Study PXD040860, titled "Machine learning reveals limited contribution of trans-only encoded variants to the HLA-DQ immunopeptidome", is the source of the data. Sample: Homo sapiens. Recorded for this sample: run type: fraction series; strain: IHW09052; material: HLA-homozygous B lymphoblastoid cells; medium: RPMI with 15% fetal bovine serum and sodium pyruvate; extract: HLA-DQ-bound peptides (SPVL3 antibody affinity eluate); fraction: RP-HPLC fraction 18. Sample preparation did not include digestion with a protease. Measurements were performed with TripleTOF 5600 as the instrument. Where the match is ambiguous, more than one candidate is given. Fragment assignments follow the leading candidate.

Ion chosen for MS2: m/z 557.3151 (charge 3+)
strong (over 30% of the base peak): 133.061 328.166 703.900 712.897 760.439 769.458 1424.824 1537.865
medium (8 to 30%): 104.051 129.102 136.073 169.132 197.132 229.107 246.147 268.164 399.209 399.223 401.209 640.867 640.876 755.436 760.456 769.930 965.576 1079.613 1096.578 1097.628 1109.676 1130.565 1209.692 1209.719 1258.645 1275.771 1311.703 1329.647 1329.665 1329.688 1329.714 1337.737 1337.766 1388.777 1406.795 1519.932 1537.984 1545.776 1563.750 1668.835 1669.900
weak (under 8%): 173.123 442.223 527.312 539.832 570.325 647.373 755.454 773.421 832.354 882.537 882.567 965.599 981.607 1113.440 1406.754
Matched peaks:
133.061 y1
246.147 y2
769.930 y16(2+)
229.107 b2
328.166 b3
399.209 b4
527.312 b5
1096.578 b11
1209.692 b12
640.876 b13(2+)
1337.766 b14
1424.824 b15
712.897 b15(2+)
1537.865 b16
769.458 b16(2+)
1079.613 b11-17
1406.795 b15-18
703.900 b15-18(2+)
760.439 b16-18(2+)
169.132 PV-28 internal
197.132 PV internal
268.164 PVA internal
104.051 imm. M
Possible peptides:
  MPVAKKPGSTVIAGSIN, probability 0.99
PTMs: none
Cleavages seen: 11 of 16
Protein: Copper-transporting ATPase 1 (ATP7A, Q04656)
Protein's organism: Homo sapiens
Measured neutral mass: 1668.923 Da
Order not shown by the fragments: K6-V11